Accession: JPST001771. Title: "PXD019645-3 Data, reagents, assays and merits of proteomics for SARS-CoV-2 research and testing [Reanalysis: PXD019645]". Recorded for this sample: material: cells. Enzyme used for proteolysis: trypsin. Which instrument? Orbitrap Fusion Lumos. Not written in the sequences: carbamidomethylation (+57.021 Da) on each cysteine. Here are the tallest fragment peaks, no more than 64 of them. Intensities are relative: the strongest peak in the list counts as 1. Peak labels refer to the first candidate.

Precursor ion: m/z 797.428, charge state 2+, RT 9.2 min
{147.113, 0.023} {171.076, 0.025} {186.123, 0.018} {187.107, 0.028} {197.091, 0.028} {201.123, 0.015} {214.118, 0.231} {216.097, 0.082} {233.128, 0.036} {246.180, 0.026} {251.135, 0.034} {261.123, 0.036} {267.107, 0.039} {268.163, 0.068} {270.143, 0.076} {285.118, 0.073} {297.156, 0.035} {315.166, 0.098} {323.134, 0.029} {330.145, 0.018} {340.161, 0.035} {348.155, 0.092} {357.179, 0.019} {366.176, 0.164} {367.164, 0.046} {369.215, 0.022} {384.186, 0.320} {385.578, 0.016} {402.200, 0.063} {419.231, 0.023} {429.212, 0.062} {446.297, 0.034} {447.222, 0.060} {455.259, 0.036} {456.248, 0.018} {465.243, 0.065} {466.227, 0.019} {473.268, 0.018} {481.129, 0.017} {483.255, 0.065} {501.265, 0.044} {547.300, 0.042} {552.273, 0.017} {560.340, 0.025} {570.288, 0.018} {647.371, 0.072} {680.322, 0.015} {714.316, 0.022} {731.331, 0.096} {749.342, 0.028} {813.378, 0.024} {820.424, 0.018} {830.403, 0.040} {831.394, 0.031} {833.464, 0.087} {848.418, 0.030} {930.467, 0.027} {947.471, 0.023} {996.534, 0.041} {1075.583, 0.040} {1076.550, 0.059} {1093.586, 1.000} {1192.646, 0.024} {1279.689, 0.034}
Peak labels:
147.113 y1
186.123 a2
187.107 SV internal
197.091 b2-NH3
201.123 TV internal
214.118 b2
216.097 NT internal
233.128 PY-CO internal
246.180 y2
261.123 PY internal
297.156 b3-H2O
315.166 b3
330.145 PYS-H2O internal
348.155 PYS internal
384.186 b4-H2O
402.200 b4
446.297 y4
447.222 SVPY internal
473.268 a5
483.255 b5-H2O
501.265 b5
547.300 y10++
560.340 y5
647.371 y6
820.424 a8
830.403 b8-H2O
831.394 b8-NH3
833.464 y8
848.418 b8
996.534 y9
1075.583 y10-H2O
1076.550 y10-NH3
1093.586 y10
1192.646 y11
1279.689 y12
Call: VNTSVPYSVSNTVVK, 0.99
Modifications: none
Calculated mass: 1592.8410 Da
Matched intensity: 72%
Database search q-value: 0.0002
Precursor neutral mass: 1592.841 Da
Stretches of unproven order: V1-N2, T12-V13